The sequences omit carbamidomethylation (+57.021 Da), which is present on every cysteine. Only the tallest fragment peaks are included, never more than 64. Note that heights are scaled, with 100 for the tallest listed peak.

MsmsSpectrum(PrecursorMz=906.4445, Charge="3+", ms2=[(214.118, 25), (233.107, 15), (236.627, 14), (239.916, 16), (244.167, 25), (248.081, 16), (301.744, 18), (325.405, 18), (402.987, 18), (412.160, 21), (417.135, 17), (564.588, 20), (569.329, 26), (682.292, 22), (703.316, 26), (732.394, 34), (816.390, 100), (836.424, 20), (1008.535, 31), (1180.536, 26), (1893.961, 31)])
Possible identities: no confident match

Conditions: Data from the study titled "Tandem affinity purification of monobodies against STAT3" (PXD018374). Taxon: Homo sapiens. Spectra from Q Exactive.